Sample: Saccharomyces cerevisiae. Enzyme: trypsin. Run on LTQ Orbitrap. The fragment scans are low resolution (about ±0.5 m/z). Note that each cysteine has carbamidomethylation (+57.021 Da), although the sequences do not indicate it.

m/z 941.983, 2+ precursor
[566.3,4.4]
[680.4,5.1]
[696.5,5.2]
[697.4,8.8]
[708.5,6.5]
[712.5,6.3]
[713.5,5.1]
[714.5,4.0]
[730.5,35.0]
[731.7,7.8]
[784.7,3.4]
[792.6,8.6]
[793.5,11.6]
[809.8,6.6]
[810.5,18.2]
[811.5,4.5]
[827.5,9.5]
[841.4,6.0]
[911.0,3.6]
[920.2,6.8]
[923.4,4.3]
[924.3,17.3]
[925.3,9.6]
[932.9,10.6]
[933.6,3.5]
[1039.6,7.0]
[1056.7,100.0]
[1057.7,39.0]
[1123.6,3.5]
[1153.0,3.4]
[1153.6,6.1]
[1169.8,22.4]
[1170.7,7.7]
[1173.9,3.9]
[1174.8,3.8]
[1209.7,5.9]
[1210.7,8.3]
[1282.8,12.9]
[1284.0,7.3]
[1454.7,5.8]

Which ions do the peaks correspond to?
- 730.5: y6
- 1056.7: y9
- 1169.8: y10
- 1282.8: y11
- 1454.7: y13
- 784.7: y14^2
- 827.5: b8
- 1153.6: b11
- 712.5: y6-18
- 1039.6: y9-17
- 696.5: b7-18
- 697.4: b7-17
- 810.5: b8-17
- 932.9: p-18^2
- 731.7: y6+i
- 811.5: b8-17+i
- 1057.7: y9+i
- 1170.7: y10+i
- 1284.0: y11+i

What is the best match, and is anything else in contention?
NSNLGDIIPNDQGEIKR
P(correct): 0.99

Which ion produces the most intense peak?
The ion observed at m/z 1056.7 is y9. It represents the last 9 residues (PNDQGEIKR), charge 1+.

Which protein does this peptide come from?
Transposon Ty2-LR2 Gag polyprotein (TY2A-LR2, P0C2J6), residues 190 to 206; it is shared, with other genes numbering 19.

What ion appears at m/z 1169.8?
The ion y10 accounts for m/z 1169.8: the last 10 residues (IPNDQGEIKR), charge 1+.

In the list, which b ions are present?
b8 and b11.